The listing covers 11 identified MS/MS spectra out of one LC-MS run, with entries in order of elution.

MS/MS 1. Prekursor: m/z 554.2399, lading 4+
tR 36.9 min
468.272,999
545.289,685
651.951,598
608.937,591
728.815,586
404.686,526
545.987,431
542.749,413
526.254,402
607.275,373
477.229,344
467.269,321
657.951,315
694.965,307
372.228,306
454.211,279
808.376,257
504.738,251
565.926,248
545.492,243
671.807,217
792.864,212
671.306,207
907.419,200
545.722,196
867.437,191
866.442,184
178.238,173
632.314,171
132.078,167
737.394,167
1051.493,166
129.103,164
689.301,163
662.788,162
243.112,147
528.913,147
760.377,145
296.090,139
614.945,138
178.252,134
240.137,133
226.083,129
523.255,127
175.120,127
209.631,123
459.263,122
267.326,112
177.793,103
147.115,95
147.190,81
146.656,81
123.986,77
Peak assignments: y(1) (175.120), y(3)²⁺ (209.631), y(7)²⁺ (477.229), y(8)²⁺ (542.749), y(9)²⁺ (607.275), y(10)²⁺ (671.306), y(11)²⁺ (728.815), y(12)²⁺ (792.864), y(12)³⁺ (528.913), y(14)³⁺ (614.945), y(15)³⁺ (657.951), b(2) (243.112), y(10)-NH3²⁺ (662.788), b(2)-NH3 (226.083), y(10)²⁺ iso1 (671.807)
Matches:
1) NQEEEKDQEMNYEESRR [very high]

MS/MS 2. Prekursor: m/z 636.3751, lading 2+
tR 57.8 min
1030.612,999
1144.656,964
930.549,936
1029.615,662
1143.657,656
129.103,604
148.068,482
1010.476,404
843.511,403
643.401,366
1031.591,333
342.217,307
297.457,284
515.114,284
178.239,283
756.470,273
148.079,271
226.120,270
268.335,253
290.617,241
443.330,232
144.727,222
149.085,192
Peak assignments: y(8) (843.511), y(9) (930.549), y(10) (1029.615), y(11) (1143.657), b(3) (342.217), b(2)-NH3 (226.120)
Matches:
1) KNVSSIQVAVAR [high]

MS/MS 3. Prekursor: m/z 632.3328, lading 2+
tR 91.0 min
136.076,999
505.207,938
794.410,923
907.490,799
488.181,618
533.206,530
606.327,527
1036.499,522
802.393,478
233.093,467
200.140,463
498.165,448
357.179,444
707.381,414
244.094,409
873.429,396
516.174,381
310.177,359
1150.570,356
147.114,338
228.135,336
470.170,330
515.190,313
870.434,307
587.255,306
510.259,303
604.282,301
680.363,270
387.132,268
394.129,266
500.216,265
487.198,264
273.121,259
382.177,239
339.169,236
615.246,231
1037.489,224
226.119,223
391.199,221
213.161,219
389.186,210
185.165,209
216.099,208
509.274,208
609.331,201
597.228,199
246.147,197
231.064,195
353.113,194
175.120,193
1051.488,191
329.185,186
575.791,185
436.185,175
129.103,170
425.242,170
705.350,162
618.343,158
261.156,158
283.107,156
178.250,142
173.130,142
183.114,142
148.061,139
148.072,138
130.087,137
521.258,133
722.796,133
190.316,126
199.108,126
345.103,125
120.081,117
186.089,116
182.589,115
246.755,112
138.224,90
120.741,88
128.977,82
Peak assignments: y(1) (147.114), y(6) (794.410), y(7) (907.490), y(9) (1150.570), y(9)²⁺ (575.791), b(3) (357.179), y(1)-H2O (129.103), y(1)-NH3 (130.087), y(8)-H2O²⁺ (509.274), b(3)-H2O (339.169), a(3) (329.185), immonium F (120.081)
Matches:
1) LDQIQKDFEK [high]

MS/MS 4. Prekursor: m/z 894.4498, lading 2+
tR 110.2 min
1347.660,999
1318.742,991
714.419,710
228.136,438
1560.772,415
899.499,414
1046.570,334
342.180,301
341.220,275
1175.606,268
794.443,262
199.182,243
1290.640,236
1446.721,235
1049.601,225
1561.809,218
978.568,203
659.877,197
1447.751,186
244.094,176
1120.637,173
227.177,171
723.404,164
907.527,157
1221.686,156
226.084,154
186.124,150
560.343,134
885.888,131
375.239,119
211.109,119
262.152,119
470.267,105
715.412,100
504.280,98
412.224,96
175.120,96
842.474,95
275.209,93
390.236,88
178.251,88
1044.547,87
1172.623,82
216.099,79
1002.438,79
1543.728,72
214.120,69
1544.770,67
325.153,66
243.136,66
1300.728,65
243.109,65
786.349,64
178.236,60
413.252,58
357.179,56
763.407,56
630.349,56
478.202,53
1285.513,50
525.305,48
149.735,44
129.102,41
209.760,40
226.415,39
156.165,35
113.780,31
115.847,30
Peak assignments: y(1) (175.120), y(2) (262.152), y(3) (375.239), y(4) (504.280), y(6) (714.419), y(7) (842.474), y(8) (899.499), y(9) (1046.570), y(10) (1175.606), y(11) (1290.640), y(12) (1347.660), y(13) (1446.721), y(14) (1560.772), b(2) (228.136), b(3) (342.180), b(2)-NH3 (211.109), b(3)-NH3 (325.153), int(NV-CO) (186.124), int(NV) (214.120), int(QN) (243.109), int(IE) (243.136)
Matches:
1) VQNVGDEFGQPIEISR [very high]

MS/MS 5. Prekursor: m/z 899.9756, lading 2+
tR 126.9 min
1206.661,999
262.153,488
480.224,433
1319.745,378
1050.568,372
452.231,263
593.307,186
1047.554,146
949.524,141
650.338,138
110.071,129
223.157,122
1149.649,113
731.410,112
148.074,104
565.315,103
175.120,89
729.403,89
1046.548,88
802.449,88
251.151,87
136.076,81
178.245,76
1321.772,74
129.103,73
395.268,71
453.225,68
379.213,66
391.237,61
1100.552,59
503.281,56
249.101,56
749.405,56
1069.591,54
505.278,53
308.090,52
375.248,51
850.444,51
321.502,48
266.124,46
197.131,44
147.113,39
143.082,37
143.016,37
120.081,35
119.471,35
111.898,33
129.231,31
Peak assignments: y(1) (175.120), y(2) (262.153), y(7) (731.410), y(8) (802.449), y(9) (949.524), y(10) (1050.568), y(11) (1149.649), y(12) (1206.661), y(13) (1319.745), b(4) (480.224), b(5) (593.307), b(6) (650.338), b(7) (749.405), b(8) (850.444), a(4) (452.231), a(5) (565.315), int(HI-CO) (223.157), int(HI) (251.151), int(QHI) (379.213), immonium H (110.071), immonium F (120.081)
Matches:
1) VDQHIGVTFAGLIADSR [very high]

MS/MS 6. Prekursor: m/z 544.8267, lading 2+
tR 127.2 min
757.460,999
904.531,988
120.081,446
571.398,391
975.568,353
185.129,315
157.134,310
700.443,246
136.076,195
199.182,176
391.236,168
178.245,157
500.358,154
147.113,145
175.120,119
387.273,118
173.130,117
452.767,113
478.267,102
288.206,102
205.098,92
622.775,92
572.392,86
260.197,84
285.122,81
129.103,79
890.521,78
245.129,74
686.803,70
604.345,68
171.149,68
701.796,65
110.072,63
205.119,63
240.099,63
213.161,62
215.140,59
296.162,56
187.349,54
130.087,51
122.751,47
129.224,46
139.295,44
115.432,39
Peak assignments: y(1) (175.120), y(2) (288.206), y(3) (387.273), y(4) (500.358), y(5) (571.398), y(6) (700.443), y(7) (757.460), y(8) (904.531), y(8)²⁺ (452.767), y(9) (975.568), b(2) (185.129), a(2) (157.134), int(FG) (205.098), int(LV) (213.161), immonium F (120.081)
Matches:
1) LAFGEALVLR [very high]

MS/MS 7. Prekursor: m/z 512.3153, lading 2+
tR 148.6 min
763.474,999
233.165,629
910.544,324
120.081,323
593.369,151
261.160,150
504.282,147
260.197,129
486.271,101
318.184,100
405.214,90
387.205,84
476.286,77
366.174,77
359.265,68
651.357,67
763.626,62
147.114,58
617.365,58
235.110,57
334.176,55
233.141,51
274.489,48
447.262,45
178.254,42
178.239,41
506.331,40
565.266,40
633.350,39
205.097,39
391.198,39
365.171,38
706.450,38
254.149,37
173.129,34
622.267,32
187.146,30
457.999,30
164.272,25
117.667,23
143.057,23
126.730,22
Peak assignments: y(1) (147.114), y(2) (260.197), y(3) (359.265), y(4) (506.331), y(5) (593.369), y(6) (706.450), y(7) (763.474), y(8) (910.544), b(2) (261.160), b(3) (318.184), y(8)-NH3²⁺ (447.262), a(2) (233.165), int(FG) (205.097), int(SF) (235.110), int(SFV) (334.176), int(FGLS) (405.214), immonium F (120.081)
Matches:
1) LFGLSFVIK [very high]

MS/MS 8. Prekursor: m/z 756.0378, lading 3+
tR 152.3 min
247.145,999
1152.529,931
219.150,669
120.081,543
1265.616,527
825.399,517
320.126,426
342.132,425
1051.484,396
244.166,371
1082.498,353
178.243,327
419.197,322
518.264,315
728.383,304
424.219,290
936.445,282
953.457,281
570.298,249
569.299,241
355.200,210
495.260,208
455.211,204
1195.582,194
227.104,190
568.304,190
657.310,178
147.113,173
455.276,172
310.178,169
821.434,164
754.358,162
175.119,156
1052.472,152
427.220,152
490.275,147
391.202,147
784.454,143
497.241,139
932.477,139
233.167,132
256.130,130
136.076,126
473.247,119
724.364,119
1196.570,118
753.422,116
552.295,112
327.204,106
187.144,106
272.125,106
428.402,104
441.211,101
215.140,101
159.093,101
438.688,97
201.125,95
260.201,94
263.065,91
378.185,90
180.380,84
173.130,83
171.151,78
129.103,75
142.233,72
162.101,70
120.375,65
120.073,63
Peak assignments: y(1) (147.113), y(2) (310.178), y(3) (424.219), y(4) (495.260), y(6) (754.358), y(7) (825.399), y(8) (953.457), y(9) (1082.498), y(10) (1195.582), b(3) (320.126), b(4) (419.197), b(5) (518.264), y(1)-H2O (129.103), a(4) (391.202), int(PED) (342.132), int(PEDLL) (568.304), immonium F (120.081), immonium Y (136.076)
Matches:
1) GDFVVVPEDLLEQAC[Carbamidomethyl]VANYK [very high]

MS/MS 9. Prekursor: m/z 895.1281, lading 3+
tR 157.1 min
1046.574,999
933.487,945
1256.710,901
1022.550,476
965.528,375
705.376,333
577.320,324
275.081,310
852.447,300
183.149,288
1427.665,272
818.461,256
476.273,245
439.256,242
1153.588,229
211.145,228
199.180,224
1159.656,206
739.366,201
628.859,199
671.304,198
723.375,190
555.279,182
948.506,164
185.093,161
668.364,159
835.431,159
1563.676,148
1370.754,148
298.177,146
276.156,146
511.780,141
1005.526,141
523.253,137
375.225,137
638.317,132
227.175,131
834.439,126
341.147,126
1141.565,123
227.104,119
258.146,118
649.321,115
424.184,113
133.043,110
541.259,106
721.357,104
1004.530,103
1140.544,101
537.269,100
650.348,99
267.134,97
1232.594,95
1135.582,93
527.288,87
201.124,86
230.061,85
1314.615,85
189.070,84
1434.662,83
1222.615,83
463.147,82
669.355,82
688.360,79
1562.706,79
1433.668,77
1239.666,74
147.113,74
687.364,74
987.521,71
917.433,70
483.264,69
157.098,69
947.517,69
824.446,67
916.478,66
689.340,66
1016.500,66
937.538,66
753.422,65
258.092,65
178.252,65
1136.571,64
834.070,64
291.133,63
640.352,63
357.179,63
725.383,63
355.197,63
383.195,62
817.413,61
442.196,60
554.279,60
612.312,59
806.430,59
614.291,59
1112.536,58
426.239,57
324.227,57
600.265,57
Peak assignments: y(1) (147.113), y(2) (276.156), y(3) (375.225), y(4) (476.273), y(5) (577.320), y(6) (705.376), y(7) (818.461), y(8) (933.487), y(9) (1046.574), y(10) (1159.656), y(11) (1256.710), y(11)²⁺ (628.859), y(12) (1370.754), y(16)²⁺ (916.478), b(2) (185.093), b(3) (298.177), b(6) (638.317), b(7) (739.366), b(8) (852.447), b(9) (965.528), b(10) (1022.550), b(11) (1153.588), b(13) (1427.665), y(2)-H2O (258.146), y(6)-H2O (687.364), y(6)-NH3 (688.360), b(7)-H2O (721.357), b(8)-H2O (834.439), b(9)-H2O (947.517), b(9)-NH3 (948.506), b(10)-H2O (1004.530), b(10)-NH3 (1005.526), b(11)-H2O (1135.582), b(11)-NH3 (1136.571), a(2) (157.098), a(9) (937.538), int(PL-CO) (183.149), int(GM) (189.070), int(LI-CO) (199.180), int(TV) (201.124), int(PL) (211.145), int(PE) (227.104), int(LI) (227.175), int(C[Carbamidomethyl]N) (275.081), int(PLL) (324.227), int(PEN) (341.147), int(DIQ) (357.179), int(PLLD) (439.256), int(PENT) (442.196), int(PENTL) (555.279), int(PENTLI) (668.364), immonium C(cam) (133.043)
Matches:
1) SPLPENTLIGMC[Carbamidomethyl]NPLLDIQTTVEK [very high]

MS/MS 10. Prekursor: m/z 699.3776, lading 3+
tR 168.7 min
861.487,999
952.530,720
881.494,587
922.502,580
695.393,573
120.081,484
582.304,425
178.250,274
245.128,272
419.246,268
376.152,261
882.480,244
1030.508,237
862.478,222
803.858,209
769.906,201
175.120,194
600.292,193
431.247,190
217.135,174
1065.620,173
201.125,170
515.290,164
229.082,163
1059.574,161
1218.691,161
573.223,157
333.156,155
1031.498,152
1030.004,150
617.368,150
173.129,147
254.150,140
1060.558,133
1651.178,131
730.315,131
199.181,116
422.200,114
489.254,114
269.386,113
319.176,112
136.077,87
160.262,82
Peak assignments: y(1) (175.120), y(3) (419.246), y(4) (582.304), y(5) (695.393), y(7) (881.494), y(8) (952.530), y(9) (1065.620), b(2) (201.125), b(7) (600.292), b(3)-H2O (254.150), a(2) (173.129), int(PF-CO) (217.135), int(PF) (245.128), int(FGQ) (333.156), immonium F (120.081), immonium Y (136.077)
Matches:
1) VTAADAAVFGQIASVIYPFR [high]

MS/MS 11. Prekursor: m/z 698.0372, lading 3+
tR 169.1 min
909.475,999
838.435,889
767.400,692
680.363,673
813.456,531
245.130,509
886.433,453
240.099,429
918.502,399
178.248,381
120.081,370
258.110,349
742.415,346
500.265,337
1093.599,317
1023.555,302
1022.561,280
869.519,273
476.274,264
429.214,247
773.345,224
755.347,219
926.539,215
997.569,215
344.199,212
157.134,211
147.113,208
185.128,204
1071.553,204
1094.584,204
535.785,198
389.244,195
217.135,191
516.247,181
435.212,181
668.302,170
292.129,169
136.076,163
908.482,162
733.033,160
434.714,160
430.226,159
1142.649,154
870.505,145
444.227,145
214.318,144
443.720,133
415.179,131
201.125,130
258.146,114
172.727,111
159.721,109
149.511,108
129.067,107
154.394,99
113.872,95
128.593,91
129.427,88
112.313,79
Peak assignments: y(1) (147.113), y(3) (389.244), y(4) (476.274), y(6) (680.363), y(7) (767.400), y(8) (838.435), y(9) (909.475), y(10) (1022.561), y(11) (1093.599), b(2) (258.110), b(7) (773.345), b(8) (886.433), y(2)-H2O (258.146), b(2)-H2O (240.099), b(6)-H2O (668.302), b(7)-H2O (755.347), int(LA-CO) (157.134), int(LA) (185.128), int(SI) (201.125), int(SGF) (292.129), int(PPYA) (429.214), int(PPYAS) (516.247), immonium F (120.081), immonium Y (136.076)
Matches:
1) EQPPYASILALAASGFSLEK [very high]

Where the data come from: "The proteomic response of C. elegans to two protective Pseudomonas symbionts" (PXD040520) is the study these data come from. Sample species: Caenorhabditis elegans. The study asks how two protective Pseudomonas isolates from the natural C. elegans microbiota change the host proteome. Wild-type worms were raised on peptone-free medium plates with lawns of P. lurida MYb11, P. fluorescens MYb115 or the control E. coli OP50, and were harvested as young adults, with four biological replicates per diet. Experimental condition: material: whole body; genotype: wild type; treatment: Pseudomonas lurida MYb11; time: 12 h post L4 (young adult); medium: peptone-free medium plates. Cleaved with trypsin. Run on Orbitrap Fusion Lumos, fragmented with HCD.